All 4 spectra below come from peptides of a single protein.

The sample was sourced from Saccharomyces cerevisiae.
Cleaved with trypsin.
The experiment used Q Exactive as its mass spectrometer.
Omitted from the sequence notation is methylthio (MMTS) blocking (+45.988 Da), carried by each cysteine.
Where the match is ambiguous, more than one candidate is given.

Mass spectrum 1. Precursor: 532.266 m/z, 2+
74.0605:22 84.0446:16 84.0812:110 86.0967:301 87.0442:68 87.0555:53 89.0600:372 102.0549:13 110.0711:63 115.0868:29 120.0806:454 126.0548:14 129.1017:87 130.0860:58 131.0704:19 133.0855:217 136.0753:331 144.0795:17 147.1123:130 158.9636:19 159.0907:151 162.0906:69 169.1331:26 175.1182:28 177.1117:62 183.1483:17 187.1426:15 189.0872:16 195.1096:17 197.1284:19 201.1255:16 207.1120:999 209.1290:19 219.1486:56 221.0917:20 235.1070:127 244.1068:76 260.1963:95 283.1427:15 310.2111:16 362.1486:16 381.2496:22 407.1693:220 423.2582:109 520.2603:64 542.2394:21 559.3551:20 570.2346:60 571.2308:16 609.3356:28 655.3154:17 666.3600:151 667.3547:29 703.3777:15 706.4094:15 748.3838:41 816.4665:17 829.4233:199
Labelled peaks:
m/z 147.1123: y1
m/z 260.1963: y2
m/z 423.2582: y3
m/z 609.3356: y4
m/z 666.3600: y5
m/z 829.4233: y6
m/z 235.1070: b2
m/z 129.1017: y1-H2O
m/z 130.0860: y1-NH3
m/z 207.1120: a2
m/z 221.0917: int YG
m/z 244.1068: int GW
m/z 407.1693: int YGW
m/z 570.2346: int YGWY
m/z 84.0812: K-NH3 immonium
m/z 86.0967: L/I immonium
m/z 120.0806: F immonium
m/z 136.0753: Y immonium
m/z 159.0907: W immonium
Peptide call: SFYGWYLK
Reliability: confident

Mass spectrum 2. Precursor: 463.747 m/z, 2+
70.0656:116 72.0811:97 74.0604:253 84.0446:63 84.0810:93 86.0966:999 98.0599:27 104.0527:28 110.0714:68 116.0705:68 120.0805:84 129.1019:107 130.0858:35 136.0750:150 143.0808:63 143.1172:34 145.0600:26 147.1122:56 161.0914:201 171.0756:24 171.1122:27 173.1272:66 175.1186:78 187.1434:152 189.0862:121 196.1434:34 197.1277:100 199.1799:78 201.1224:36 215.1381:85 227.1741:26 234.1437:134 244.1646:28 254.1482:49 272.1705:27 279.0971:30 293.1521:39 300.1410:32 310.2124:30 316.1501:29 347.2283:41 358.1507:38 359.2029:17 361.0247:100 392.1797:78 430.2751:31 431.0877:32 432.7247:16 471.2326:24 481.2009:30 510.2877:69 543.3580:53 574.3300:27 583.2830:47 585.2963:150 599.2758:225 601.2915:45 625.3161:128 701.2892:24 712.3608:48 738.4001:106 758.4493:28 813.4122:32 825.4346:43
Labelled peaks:
m/z 147.1122: y1
m/z 234.1437: y2
m/z 347.2283: y3
m/z 510.2877: y4
m/z 625.3161: y5
m/z 738.4001: y6
m/z 825.4346: y7
m/z 189.0862: b2
m/z 129.1019: y1-H2O
m/z 130.0858: y1-NH3
m/z 171.0756: b2-H2O
m/z 74.0604: a1
m/z 161.0914: a2
m/z 173.1272: int SL-CO
m/z 201.1224: int SL
m/z 279.0971: int DY
m/z 316.1501: int SLD
m/z 392.1797: int LDY
m/z 84.0810: K-NH3 immonium
m/z 86.0966: L/I immonium
m/z 136.0750: Y immonium
Peptide call: TSLDYLSK
Reliability: confident

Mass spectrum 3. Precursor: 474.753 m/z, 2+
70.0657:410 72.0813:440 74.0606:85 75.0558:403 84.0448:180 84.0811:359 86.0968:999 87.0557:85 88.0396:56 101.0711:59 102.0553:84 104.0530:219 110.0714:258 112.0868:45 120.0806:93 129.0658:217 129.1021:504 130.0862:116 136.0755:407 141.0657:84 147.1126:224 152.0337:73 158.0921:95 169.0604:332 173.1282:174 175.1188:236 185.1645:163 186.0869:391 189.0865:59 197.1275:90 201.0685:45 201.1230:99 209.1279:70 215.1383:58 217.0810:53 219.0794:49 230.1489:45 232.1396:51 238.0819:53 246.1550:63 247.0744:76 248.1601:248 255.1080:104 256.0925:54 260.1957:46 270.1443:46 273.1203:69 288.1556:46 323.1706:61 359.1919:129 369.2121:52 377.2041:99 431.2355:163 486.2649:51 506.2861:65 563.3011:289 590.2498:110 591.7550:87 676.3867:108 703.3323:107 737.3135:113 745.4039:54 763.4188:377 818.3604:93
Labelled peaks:
m/z 147.1126: y1
m/z 248.1601: y2
m/z 377.2041: y3
m/z 563.3011: y5
m/z 676.3867: y6
m/z 763.4188: y7
m/z 186.0869: b2
m/z 273.1203: b3
m/z 129.1021: y1-H2O
m/z 130.0862: y1-NH3
m/z 230.1489: y2-H2O
m/z 359.1919: y3-H2O
m/z 745.4039: y7-H2O
m/z 169.0604: b2-NH3
m/z 255.1080: b3-H2O
m/z 256.0925: b3-NH3
m/z 158.0921: a2
m/z 173.1282: int SL-CO
m/z 201.1230: int SL
m/z 270.1443: int SLS-H2O
m/z 288.1556: int SLS
m/z 72.0813: V immonium
m/z 74.0606: T immonium
m/z 84.0448: E-H2O immonium
m/z 84.0811: K-NH3 immonium
m/z 86.0968: L/I immonium
m/z 101.0711: Q immonium
m/z 102.0553: E immonium
Peptide call: GQSLSVETK
Reliability: confident

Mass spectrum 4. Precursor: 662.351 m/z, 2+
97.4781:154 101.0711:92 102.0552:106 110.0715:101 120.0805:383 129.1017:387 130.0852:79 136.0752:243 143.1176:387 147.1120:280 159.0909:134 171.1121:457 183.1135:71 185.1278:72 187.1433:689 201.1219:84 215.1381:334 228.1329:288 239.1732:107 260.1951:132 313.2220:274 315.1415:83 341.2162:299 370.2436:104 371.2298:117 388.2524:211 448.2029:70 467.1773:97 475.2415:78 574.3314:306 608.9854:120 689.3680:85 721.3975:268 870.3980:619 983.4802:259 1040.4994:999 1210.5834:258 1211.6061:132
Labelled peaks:
m/z 147.1120: y1
m/z 260.1951: y2
m/z 388.2524: y3
m/z 574.3314: y4
m/z 721.3975: y5
m/z 870.3980: y6
m/z 983.4802: y7
m/z 1040.4994: y8
m/z 171.1121: b2
m/z 341.2162: b4
m/z 129.1017: y1-H2O
m/z 130.0852: y1-NH3
m/z 370.2436: y3-H2O
m/z 371.2298: y3-NH3
m/z 143.1176: a2
m/z 313.2220: a4
m/z 228.1329: int GIG
m/z 315.1415: int WQ
m/z 467.1773: int GLCF
m/z 101.0711: Q immonium
m/z 120.0805: F immonium
m/z 159.0909: W immonium
Peptide call: IGIGLCFWQLK
Reliability: confident

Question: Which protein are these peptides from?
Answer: RNA polymerase-associated protein CTR9 (CTR9, P89105).

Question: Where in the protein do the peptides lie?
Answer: GQSLSVETK (108-116), IGIGLCFWQLK (222-232), TSLDYLSK (480-487), SFYGWYLK (613-620).

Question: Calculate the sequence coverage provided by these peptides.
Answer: The sequence coverage is 36 of 1077 residues, equal to 3%.